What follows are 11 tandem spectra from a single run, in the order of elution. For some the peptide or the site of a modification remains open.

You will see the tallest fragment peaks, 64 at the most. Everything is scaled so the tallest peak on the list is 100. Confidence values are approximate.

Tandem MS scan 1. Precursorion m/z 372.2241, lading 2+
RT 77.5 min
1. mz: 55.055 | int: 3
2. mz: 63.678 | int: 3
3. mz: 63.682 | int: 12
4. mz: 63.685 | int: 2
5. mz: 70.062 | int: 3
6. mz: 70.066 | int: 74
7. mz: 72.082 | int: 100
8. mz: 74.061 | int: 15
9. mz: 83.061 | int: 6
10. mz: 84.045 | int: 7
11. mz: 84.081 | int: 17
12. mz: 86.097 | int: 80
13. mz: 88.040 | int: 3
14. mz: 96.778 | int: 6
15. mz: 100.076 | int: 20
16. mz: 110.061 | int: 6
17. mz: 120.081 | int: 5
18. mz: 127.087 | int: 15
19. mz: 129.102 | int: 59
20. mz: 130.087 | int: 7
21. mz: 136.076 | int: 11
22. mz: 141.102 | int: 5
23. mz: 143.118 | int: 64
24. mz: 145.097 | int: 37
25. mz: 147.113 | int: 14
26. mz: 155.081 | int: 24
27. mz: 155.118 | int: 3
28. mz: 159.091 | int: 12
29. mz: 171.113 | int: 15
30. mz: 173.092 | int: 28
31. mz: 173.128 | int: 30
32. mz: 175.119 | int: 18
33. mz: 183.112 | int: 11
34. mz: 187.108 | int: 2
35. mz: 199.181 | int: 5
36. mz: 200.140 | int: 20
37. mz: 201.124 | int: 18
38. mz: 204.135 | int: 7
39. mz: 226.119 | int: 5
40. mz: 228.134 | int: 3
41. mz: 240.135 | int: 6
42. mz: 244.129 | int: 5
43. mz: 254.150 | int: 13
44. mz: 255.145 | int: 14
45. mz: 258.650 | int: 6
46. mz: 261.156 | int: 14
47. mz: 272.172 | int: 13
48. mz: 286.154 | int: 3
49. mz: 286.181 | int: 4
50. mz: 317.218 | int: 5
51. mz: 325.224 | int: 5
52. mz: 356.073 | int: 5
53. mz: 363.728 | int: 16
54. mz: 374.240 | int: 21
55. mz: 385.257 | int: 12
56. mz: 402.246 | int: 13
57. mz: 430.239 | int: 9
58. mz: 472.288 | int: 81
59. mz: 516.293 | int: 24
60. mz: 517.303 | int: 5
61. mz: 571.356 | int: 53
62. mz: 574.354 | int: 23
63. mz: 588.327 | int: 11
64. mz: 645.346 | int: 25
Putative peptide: unassigned

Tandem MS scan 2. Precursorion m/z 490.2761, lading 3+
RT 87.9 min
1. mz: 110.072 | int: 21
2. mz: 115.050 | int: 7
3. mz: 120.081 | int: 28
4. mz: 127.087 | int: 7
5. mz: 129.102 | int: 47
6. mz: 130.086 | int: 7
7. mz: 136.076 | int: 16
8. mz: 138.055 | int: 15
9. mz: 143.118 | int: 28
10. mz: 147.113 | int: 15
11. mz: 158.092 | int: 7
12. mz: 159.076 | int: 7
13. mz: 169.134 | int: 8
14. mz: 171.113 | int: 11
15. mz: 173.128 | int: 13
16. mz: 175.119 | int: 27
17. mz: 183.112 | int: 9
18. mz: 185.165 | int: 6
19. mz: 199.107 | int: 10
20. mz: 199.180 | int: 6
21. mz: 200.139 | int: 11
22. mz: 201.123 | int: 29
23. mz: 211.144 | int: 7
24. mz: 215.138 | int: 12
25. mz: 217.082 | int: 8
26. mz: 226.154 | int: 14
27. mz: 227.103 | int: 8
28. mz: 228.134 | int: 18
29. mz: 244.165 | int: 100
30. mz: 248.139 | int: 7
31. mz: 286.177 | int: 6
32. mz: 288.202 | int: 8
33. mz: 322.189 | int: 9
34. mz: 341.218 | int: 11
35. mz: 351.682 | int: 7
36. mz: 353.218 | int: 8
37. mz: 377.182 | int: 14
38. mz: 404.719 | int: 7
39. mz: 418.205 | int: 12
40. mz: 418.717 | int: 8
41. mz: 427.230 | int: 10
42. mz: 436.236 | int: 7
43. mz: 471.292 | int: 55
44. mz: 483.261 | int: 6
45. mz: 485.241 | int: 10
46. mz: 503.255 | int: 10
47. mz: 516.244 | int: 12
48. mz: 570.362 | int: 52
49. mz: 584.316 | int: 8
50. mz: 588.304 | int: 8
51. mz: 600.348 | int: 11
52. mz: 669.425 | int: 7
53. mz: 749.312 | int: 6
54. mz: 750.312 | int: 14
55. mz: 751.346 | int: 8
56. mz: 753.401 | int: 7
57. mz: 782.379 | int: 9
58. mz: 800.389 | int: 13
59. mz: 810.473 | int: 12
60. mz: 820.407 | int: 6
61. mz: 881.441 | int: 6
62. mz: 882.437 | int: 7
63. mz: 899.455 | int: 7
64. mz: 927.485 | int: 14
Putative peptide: unassigned

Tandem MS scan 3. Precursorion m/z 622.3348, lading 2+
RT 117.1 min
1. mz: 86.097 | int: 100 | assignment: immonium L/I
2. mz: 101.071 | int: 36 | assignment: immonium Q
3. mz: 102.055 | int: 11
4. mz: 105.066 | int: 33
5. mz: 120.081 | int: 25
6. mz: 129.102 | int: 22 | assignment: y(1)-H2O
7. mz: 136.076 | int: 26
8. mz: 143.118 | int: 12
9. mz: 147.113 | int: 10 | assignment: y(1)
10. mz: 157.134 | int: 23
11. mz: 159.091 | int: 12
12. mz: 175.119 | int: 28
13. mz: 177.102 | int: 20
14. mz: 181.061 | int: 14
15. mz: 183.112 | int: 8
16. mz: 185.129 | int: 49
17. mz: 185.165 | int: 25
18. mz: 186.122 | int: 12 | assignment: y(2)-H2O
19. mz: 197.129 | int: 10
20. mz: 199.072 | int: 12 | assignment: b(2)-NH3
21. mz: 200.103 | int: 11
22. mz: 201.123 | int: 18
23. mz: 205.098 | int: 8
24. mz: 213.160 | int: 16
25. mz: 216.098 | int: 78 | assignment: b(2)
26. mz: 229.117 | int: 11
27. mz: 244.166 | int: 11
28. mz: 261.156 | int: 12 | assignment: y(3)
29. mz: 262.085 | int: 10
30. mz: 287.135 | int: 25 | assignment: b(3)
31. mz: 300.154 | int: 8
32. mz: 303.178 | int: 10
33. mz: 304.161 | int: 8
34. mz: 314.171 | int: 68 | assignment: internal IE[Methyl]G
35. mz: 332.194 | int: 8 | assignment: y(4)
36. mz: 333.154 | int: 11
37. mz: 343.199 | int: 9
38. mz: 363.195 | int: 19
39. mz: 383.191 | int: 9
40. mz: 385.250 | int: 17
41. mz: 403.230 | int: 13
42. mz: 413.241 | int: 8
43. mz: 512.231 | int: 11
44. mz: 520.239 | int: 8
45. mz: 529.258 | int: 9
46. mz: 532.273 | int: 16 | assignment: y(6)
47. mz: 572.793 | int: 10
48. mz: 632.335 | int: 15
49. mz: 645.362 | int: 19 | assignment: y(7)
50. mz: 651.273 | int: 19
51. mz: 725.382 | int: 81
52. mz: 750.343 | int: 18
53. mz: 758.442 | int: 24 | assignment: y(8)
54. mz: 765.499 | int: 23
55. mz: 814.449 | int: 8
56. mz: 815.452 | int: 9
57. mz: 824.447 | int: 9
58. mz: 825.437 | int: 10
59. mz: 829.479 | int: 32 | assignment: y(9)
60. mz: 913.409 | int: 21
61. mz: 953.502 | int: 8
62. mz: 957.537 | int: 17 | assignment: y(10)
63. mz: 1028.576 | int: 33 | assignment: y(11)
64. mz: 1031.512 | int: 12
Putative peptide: SQAQALIE[Methyl]GAGGK
Confidence: 0.35
Other candidates: n/a

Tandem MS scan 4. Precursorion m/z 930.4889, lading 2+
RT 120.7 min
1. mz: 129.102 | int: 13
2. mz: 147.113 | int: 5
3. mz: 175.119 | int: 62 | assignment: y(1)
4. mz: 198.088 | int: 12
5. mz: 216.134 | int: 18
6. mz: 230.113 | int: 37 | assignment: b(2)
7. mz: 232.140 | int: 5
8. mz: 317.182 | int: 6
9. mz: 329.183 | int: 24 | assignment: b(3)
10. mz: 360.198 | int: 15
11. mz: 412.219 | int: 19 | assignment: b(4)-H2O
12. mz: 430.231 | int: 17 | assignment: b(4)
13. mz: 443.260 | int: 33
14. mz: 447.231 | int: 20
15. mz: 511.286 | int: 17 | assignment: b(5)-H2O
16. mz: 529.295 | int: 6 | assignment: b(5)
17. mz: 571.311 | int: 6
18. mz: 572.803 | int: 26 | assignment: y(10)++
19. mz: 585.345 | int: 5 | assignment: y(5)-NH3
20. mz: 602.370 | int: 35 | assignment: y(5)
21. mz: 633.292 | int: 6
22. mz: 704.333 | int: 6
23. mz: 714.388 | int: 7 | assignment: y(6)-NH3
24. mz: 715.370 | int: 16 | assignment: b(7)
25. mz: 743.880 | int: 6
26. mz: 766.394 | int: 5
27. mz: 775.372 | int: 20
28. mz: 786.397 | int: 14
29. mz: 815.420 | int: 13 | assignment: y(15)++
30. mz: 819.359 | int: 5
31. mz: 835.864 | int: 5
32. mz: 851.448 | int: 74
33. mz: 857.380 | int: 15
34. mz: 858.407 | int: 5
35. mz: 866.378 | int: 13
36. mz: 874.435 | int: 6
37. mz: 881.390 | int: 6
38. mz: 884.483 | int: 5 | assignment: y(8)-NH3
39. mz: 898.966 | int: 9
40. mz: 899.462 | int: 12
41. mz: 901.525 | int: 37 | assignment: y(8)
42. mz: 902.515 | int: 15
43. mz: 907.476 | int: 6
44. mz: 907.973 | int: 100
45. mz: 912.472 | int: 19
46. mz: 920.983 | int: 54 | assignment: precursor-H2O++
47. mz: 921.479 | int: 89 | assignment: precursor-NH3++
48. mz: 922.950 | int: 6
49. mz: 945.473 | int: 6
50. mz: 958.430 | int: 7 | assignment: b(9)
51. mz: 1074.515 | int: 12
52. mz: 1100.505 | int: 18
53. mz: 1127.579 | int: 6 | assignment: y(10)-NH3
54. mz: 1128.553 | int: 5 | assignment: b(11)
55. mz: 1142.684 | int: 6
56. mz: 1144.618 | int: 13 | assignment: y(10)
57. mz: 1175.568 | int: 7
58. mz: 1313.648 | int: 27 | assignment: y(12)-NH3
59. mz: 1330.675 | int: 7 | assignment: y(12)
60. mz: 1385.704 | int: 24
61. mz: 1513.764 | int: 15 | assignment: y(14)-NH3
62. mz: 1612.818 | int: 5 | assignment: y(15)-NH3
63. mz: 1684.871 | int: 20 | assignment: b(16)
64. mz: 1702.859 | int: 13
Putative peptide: TQVTVGENEGIESALRR selected as M+1
Confidence: 0.99
Other candidates: n/a
Modified residues: none
Molecular formula: C76H131N25O29
Explained intensity: 50%
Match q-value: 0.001

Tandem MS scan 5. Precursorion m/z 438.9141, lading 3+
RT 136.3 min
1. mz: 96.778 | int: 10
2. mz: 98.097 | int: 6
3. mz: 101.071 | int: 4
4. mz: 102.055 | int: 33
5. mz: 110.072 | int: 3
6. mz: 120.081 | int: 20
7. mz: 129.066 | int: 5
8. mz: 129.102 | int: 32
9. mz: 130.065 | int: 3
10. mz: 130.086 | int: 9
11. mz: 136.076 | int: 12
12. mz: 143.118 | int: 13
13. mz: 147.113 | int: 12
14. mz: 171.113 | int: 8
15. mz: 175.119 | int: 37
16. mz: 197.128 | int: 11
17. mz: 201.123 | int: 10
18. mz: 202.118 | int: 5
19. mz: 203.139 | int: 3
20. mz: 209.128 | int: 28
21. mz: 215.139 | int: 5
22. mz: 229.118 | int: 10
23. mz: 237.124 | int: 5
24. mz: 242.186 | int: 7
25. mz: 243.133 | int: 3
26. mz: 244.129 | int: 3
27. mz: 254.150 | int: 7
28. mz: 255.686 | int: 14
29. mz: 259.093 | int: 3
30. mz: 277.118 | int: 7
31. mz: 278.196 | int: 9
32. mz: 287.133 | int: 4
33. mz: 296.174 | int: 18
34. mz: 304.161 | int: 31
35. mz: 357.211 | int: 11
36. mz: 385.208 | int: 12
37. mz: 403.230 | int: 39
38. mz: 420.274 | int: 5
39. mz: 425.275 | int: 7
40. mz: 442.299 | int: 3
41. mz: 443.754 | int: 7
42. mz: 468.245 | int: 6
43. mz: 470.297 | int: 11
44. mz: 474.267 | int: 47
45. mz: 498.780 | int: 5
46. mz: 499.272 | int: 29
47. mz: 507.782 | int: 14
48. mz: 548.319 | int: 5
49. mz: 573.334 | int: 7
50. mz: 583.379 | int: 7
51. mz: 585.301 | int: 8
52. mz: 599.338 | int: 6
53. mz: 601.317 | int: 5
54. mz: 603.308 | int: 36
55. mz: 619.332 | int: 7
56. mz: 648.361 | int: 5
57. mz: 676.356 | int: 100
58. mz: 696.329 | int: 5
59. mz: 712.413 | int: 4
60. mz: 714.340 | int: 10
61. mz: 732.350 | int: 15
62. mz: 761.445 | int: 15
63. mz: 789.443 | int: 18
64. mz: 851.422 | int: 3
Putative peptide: no confident match

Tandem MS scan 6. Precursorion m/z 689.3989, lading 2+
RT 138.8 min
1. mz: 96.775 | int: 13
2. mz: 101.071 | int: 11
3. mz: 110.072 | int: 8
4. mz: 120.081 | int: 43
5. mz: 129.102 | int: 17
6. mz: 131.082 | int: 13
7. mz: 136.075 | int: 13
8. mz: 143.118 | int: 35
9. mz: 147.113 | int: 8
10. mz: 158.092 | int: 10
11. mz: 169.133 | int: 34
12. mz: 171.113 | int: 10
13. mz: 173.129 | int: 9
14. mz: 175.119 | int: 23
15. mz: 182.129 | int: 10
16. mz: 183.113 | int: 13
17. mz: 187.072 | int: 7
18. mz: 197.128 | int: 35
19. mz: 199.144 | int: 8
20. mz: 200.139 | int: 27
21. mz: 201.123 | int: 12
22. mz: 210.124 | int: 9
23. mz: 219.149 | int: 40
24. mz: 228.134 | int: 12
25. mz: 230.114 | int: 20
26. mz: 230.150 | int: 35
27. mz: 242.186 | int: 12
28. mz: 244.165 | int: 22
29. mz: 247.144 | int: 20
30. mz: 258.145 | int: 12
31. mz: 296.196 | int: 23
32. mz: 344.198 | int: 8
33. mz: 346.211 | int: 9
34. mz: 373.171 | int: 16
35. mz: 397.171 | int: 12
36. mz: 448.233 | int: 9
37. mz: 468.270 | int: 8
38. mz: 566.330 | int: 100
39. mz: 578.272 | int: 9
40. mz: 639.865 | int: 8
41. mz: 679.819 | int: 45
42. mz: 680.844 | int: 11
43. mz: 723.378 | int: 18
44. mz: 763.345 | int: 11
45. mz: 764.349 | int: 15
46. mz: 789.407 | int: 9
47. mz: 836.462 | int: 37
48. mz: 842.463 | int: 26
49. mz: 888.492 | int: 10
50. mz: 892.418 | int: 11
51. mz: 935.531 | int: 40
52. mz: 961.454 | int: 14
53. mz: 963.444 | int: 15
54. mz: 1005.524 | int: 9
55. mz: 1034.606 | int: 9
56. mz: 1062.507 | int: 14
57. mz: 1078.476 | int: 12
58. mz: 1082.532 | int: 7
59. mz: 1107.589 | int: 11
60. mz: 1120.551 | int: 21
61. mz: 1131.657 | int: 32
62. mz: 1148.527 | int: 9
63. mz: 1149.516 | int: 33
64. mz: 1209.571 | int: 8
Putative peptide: no confident match

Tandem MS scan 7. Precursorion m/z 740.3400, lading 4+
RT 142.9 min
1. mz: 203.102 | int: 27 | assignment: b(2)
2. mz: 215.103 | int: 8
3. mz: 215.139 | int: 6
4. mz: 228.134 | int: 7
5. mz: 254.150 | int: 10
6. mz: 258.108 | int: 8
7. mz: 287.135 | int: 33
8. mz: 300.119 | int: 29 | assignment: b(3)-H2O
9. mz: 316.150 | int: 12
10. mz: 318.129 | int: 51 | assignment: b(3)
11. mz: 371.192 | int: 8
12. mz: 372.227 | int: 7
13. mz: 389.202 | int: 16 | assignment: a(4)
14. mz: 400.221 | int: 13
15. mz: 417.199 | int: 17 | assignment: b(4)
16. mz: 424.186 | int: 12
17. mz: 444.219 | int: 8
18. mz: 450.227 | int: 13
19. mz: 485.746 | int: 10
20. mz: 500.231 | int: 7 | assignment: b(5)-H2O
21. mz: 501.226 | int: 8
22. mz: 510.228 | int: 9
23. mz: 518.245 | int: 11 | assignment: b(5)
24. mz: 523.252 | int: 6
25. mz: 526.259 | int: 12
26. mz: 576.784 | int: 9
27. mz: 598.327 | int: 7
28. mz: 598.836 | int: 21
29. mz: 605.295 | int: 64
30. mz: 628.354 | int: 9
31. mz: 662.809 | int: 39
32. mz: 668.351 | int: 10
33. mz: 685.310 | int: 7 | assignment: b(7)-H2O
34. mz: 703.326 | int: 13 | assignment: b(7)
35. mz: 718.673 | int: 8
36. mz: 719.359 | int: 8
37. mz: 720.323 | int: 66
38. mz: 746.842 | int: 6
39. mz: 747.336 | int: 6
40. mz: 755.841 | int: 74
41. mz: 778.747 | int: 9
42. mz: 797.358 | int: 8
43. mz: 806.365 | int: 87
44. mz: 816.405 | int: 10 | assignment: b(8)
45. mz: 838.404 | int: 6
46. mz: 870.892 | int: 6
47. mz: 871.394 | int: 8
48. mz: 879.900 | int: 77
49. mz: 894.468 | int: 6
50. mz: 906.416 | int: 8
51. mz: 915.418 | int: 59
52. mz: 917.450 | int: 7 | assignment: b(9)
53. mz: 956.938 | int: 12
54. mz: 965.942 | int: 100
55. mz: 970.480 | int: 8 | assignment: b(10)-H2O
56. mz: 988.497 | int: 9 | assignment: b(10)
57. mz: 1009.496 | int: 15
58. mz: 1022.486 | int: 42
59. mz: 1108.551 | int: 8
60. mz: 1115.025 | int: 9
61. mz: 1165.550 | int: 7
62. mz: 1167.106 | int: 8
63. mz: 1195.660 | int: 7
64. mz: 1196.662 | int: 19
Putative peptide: TTDVTGQITAFTADDGSDVEM[Oxidation]VMPGDRI
Confidence: 0.45
Other candidates: TTDVTGQITAFTADDGSDVEMVM[Oxidation]PGDRI 0.35; TTDVTGQITAFTADDGSDVEMVMP[Oxidation]GDRI 0.05

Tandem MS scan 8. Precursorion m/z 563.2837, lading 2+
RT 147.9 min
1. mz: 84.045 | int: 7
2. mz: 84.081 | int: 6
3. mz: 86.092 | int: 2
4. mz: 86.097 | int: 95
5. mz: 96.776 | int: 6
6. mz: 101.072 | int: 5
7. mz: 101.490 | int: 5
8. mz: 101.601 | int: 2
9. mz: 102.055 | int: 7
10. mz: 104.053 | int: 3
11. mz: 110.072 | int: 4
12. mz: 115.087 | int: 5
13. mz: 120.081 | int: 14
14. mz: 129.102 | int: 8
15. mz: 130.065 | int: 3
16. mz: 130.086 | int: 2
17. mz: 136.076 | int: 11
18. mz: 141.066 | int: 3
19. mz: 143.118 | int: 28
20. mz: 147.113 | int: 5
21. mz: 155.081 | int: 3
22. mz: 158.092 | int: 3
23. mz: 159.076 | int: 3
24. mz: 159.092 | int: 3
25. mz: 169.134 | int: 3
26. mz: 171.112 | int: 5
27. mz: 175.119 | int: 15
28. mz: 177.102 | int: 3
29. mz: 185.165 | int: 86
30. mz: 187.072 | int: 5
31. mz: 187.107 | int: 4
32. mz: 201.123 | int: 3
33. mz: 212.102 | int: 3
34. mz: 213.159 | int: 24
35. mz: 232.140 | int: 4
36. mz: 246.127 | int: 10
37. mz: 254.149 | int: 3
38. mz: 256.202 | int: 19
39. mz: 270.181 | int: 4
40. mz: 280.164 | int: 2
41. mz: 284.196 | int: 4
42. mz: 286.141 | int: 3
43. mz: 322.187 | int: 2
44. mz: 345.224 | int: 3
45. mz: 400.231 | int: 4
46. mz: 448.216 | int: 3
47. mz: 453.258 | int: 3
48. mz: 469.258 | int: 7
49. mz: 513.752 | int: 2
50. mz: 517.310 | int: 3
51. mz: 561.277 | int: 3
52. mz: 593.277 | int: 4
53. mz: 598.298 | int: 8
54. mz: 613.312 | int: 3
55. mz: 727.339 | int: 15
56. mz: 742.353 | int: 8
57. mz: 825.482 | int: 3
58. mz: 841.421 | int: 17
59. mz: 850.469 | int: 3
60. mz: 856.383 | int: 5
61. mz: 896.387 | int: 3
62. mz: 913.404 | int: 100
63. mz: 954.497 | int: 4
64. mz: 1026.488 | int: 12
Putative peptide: no peptide assigned

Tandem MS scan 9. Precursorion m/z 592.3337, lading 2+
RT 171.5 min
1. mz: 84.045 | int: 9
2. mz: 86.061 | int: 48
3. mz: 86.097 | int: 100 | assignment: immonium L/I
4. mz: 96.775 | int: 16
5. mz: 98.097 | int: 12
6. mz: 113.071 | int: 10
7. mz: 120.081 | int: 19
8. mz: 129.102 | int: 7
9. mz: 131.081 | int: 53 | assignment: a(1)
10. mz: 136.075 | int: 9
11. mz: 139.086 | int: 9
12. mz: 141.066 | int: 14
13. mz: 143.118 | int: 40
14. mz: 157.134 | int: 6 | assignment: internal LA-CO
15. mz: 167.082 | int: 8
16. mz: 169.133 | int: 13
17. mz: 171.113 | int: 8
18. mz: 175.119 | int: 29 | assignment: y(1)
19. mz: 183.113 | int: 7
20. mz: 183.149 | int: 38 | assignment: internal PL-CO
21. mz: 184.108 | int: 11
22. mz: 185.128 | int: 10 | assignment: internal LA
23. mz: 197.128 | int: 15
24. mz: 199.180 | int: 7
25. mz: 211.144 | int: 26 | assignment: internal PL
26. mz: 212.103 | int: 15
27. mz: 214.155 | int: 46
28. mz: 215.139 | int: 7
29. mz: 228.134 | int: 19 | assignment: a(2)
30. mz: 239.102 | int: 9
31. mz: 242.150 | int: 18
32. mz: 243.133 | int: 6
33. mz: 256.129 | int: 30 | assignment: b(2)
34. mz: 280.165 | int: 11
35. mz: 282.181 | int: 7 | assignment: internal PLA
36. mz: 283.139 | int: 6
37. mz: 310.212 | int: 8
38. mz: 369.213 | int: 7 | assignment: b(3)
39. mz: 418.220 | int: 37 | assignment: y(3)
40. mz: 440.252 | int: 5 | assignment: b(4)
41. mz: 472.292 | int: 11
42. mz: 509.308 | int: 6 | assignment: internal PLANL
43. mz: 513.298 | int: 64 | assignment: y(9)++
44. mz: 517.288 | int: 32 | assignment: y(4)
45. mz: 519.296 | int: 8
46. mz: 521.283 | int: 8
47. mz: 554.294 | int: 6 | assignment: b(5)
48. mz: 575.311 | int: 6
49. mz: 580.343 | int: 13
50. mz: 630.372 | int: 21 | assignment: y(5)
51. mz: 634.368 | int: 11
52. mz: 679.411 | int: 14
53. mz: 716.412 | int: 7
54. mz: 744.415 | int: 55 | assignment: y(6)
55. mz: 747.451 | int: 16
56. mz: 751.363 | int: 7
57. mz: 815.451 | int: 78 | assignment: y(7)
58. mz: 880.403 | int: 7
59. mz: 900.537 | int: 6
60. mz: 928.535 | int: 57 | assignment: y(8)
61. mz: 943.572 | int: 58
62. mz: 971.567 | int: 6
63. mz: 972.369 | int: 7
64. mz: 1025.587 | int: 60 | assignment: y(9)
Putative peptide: [Carbamidomethyl]-TPLANLVGWR
Confidence: 0.85
Other candidates: n/a
Modified residues: carbamidomethylation on the N-terminus
Molecular formula: C54H86N16O14
Explained intensity: 56%
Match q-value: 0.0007

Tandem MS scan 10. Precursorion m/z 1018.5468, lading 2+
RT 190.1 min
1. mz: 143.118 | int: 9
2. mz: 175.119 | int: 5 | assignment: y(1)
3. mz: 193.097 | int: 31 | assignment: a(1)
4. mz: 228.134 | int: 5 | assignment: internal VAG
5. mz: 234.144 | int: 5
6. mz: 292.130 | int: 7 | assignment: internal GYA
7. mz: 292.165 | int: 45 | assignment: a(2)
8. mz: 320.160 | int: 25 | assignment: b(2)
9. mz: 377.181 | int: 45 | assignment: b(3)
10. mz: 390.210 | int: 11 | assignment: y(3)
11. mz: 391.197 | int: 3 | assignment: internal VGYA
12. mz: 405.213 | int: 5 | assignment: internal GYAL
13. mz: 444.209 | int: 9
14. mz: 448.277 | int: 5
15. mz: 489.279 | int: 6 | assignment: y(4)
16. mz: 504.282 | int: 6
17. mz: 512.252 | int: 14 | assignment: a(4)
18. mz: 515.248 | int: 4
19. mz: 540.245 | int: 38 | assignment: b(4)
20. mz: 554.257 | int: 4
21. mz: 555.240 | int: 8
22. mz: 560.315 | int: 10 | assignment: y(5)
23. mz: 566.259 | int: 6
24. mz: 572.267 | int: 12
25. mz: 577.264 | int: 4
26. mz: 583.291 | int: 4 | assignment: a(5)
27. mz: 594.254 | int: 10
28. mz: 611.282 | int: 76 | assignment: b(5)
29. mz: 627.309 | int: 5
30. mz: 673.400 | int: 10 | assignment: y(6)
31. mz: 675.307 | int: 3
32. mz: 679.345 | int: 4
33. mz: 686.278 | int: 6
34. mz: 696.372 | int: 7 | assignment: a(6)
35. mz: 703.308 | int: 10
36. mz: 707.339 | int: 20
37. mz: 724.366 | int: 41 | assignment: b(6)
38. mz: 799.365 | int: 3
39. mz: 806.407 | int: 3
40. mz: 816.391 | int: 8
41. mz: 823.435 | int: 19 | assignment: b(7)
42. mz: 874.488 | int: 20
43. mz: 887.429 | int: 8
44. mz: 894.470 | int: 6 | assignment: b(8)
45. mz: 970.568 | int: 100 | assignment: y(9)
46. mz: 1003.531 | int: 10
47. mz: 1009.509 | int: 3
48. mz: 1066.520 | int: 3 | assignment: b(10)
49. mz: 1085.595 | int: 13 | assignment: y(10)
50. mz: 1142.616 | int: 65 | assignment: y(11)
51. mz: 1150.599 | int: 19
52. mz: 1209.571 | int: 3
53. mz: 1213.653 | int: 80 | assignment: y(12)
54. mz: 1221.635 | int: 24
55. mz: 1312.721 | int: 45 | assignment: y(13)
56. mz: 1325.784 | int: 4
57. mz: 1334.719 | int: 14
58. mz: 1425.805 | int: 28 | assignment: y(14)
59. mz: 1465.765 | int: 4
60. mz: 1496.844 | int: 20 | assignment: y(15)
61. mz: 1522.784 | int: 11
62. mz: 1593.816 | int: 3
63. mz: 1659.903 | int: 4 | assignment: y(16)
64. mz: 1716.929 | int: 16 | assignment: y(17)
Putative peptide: [Carbamidomethyl]-YVGYALVAGDPSILAVNTR
Confidence: 0.70
Other candidates: n/a

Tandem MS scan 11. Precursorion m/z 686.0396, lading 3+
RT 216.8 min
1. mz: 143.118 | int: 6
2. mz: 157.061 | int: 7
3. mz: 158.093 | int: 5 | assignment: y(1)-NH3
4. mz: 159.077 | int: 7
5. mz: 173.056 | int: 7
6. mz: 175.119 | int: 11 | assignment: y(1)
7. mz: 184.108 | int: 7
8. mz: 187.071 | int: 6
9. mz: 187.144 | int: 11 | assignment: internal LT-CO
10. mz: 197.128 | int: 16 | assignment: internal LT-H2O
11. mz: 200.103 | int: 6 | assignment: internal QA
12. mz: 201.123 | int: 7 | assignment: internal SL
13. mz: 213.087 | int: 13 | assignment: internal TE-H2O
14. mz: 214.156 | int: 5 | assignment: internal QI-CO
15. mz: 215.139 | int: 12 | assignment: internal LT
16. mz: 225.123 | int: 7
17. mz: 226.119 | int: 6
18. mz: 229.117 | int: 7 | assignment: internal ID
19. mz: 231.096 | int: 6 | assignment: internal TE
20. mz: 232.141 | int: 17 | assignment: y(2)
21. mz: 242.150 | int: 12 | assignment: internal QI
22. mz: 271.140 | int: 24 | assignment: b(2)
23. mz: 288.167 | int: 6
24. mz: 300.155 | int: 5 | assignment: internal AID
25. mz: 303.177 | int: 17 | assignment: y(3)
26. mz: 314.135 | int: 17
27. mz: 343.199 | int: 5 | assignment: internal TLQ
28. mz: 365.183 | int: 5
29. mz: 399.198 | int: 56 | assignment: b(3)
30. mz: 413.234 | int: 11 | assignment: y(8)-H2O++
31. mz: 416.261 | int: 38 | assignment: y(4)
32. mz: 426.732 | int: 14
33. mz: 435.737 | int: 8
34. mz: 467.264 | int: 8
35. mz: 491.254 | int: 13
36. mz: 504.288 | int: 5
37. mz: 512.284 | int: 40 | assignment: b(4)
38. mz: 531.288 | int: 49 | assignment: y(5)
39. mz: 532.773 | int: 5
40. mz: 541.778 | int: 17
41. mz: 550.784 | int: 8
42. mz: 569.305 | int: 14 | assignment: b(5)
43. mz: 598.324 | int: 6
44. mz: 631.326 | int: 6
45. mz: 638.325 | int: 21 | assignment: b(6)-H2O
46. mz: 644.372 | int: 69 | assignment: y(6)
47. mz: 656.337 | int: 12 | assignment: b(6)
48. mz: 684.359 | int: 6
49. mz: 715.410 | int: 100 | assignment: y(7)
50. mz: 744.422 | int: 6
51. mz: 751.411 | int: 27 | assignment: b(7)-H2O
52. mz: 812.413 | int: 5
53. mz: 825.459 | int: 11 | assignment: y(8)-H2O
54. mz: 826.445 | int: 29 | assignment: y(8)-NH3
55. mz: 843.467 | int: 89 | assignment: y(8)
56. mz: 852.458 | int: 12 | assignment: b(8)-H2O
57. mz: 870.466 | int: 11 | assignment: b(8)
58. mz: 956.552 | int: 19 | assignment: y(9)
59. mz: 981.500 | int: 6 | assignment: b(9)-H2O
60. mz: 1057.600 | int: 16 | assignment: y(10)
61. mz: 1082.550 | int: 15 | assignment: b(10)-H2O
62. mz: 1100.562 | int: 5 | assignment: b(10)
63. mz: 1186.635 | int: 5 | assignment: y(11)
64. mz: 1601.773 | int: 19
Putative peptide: [Carbamidomethyl]-VNQIGSLTETLQAIDLAGR
Confidence: 0.70
Other candidates: n/a

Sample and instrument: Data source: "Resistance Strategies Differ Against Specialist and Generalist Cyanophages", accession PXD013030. Sample details: organism: Synechococcus; treatment: cyanophage infection. Proteolysis: trypsin. The fragmentation method was HCD, and the measurements were made on Q Exactive.